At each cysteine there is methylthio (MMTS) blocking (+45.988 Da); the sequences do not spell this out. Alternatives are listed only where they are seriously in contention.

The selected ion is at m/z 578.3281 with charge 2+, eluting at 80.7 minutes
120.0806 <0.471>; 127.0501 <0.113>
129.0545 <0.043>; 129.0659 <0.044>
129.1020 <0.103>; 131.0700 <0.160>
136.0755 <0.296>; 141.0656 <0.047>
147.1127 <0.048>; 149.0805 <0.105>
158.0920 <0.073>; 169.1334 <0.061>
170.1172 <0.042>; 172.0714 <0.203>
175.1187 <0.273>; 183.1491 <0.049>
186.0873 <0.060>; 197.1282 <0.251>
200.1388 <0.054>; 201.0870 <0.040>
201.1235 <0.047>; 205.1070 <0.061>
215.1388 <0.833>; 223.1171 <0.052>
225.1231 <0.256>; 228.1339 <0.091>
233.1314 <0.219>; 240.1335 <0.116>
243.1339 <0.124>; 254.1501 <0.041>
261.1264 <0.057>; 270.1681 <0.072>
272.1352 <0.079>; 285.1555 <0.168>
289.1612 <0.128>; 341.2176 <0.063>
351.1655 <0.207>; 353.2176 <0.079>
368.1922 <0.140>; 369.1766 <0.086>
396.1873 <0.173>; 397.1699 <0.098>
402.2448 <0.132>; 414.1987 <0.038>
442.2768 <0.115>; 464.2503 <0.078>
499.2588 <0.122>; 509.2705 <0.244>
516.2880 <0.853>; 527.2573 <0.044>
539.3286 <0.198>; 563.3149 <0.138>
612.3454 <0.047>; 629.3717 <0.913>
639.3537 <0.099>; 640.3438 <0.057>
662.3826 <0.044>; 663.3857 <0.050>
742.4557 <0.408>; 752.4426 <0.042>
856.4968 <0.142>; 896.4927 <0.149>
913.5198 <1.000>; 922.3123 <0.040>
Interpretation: ELGNLINLNR
Conf.: secure, 99%
Other contenders: n/a
Modified residues: none; Theoretical neutral mass: 1154.6408 Da; Precursor error: +0.8 ppm; Bonds covered: 8 of 9; Observed mass: 1154.642 Da; Order taken from the database: E1-L2
Fragment matches: 175.1187 [y1 +R], 289.1612 [y2 +N], 402.2448 [y3 +L], 516.2880 [y4 +N], 629.3717 [y5 +I], 742.4557 [y6 +L], 856.4968 [y7 +N], 913.5198 [y8 +G], 243.1339 [b2 +EL], 414.1987 [b4 +GN], 158.0920 [y1-NH3], 272.1352 [y2-NH3], 499.2588 [y4-NH3], 612.3454 [y5-NH3], 896.4927 [y8-NH3], 225.1231 [b2-H2O], 396.1873 [b4-H2O], 397.1699 [b4-NH3], 509.2705 [b5-H2O], 215.1388 [a2], 172.0714 [internal GN], 200.1388 [internal NL-CO], 228.1339 [internal NL], 285.1555 [internal LGN], 341.2176 [internal NLI]

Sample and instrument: Sample source (organism): Marchantia polymorpha. The protein sample was treated with trypsin for digestion. Spectra were acquired by HCD fragmentation; the instrument was Orbitrap Exploris 480.